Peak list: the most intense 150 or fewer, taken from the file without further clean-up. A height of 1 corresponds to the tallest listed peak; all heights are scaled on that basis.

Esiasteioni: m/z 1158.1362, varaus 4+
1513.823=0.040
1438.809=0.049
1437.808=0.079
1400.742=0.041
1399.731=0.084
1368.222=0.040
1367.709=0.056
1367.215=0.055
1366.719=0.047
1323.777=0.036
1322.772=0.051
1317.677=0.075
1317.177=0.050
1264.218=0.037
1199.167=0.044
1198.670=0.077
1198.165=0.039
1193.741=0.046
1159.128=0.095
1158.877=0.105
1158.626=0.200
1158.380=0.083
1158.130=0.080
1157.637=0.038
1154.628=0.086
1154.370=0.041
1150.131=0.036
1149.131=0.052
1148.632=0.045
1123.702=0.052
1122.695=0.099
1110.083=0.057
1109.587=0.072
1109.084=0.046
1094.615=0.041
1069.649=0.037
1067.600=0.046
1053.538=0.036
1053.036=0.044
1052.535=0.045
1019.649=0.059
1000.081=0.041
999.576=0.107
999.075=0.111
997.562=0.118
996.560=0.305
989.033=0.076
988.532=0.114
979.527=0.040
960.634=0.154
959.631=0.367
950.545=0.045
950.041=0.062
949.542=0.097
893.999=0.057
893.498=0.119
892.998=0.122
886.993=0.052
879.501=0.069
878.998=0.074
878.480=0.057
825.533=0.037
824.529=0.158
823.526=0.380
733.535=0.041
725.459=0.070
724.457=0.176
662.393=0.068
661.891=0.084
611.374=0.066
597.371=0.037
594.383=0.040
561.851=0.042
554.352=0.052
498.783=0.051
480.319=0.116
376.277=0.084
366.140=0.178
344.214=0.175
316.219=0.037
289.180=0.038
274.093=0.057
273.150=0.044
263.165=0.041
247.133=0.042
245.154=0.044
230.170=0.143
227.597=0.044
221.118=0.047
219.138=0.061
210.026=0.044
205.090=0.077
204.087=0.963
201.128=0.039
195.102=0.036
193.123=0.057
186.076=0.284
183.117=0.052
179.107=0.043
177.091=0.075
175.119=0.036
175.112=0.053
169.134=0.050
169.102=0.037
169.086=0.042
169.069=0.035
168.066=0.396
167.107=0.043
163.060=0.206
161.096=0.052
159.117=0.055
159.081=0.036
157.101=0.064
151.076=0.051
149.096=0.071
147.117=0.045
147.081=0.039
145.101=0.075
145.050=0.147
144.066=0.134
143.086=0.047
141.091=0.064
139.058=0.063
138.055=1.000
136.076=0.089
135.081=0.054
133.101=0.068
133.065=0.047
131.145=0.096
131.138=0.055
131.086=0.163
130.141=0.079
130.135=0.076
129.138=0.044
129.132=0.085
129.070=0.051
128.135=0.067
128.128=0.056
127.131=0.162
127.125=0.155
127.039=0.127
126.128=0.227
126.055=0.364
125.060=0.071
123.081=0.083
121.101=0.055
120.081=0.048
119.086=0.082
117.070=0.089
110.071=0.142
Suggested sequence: [TMT6plex]-NPLGLVPVLENSQGHLVTESVITC[Carbamidomethyl]EYLDEAYPEK[TMT6plex]K[TMT6plex] [confident]
Calculated monoisotopic mass: 4628.4656 Da; Explained intensity: 44%; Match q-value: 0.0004; Organism: Mus musculus; Observed mass: 4628.516 Da; Order not fixed by the main ion series: P2-L3, P7-V8, L9-H15, T18-V21, T23-L27, P32-E33
Ion assignments:
110.071 imm H
126.128 reporter
127.125 reporter
127.131 reporter
128.128 reporter
128.135 reporter
129.132 reporter
129.138 reporter
130.135 reporter
130.141 reporter
131.138 reporter
131.145 reporter
136.076 imm Y
230.170 cleaved tag
316.219 a1
344.214 b1
376.277 y1
480.319 y4(2+)
554.352 b3
561.851 y5(2+)
597.371 y6(2+)
611.374 b4
661.891 y7(2+)
662.393 y7(2+) iso1
724.457 b5
725.459 b5 iso1
733.535 y2
823.526 b6
824.529 b6 iso1
825.533 b6 iso2
892.998 b15(2+)
893.498 b15(2+) iso1
893.999 b15(2+) iso2
949.542 b16(2+)
950.041 b16(2+) iso1
950.545 b16(2+) iso2
959.631 y4
960.634 y4 iso1
999.075 b17(2+)
999.576 b17(2+) iso1
1000.081 b17(2+) iso2
1019.649 b8
1052.535 y13(2+)
1053.036 y13(2+) iso1
1053.538 y13(2+) iso2
1109.084 y14(2+)
1109.587 y14(2+) iso1
1110.083 y14(2+) iso2
1122.695 y5
1123.702 y5 iso1
1148.632 b20-18(2+)
1149.131 b20-18(2+) iso1
1158.130 precursor(4+)
1158.380 precursor(4+) iso1
1158.626 precursor(4+) iso2
1158.877 precursor(4+) iso3
1193.741 y6
1198.165 b21-18(2+)
1198.670 b21-18(2+) iso1
1199.167 b21-18(2+) iso2
1317.177 y18(2+)
1317.677 y18(2+) iso1
1322.772 y7
1323.777 y7 iso1
1366.719 y19(2+)
1367.215 y19(2+) iso1
1367.709 y19(2+) iso2
1368.222 y19(2+) iso3
1437.808 y8
1438.809 y8 iso1

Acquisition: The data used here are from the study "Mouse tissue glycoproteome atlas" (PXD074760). The specimen is from Mus musculus. The sample: strain: C57BL/6N; material: small intestine; extract: glycopeptide enriched (ZIC-HILIC); sex: 5 male and 5 female mice plus pooled reference in one TMT set. Proteins were subjected to digestion with trypsin. Peptides were fragmented with HCD and the spectra were recorded on Orbitrap Exploris 240.